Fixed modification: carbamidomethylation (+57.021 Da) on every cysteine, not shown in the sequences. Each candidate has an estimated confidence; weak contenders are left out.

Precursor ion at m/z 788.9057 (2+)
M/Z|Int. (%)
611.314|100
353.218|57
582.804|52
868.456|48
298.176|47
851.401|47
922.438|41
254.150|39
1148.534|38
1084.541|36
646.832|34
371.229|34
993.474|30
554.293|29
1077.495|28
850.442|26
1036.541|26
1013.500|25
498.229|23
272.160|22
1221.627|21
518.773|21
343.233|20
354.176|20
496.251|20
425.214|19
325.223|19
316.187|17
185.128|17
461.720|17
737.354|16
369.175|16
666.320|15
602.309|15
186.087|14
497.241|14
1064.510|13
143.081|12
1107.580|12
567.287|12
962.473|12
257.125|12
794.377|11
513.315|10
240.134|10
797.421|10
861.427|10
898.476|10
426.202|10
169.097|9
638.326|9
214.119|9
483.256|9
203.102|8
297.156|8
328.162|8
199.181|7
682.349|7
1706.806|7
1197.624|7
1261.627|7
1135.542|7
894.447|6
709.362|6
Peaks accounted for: b3-H2O (298.176) | y11 (1148.534) | y11-CH4SO (1084.541) | y10 (1077.495) | y10-CH4SO (1013.500) | b3 (316.187) | b10 (1064.510) | y9 (962.473) | y5 (513.315) | y8 (861.427) | y9-CH4SO (898.476) | b2 (203.102) | y12-CH4SO (1197.624) | y12 (1261.627)
Best hit: TTLIAN(deam)TSNM(ox)PVAAR
Confidence in the match: 85%
Modified residues: deamidation on N6 and oxidation on M10
Molecular formula: C65H113N19O24S
Mass error: +2.7 ppm
Share of listed intensity explained: 20%
Cleavages seen: 7 of 14
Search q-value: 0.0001
Protein: V-type proton ATPase catalytic subunit A (SMACR_07533, A0A8S8ZUJ3)
Location: 528-542
Neutral mass: 1575.797 Da
Order not shown by the fragments: S8-M10, P11-R15

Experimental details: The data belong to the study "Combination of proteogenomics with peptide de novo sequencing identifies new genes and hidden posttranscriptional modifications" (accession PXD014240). Taxon: Sordaria macrospora. Experimental condition: strain: R19027 (wild type); genotype: wild type; genome: PRJNA391581; material: mycelium; time: 7 days; medium: BMM liquid medium; method: trypsin digestion, pH 8. The enzyme used for digestion was trypsin.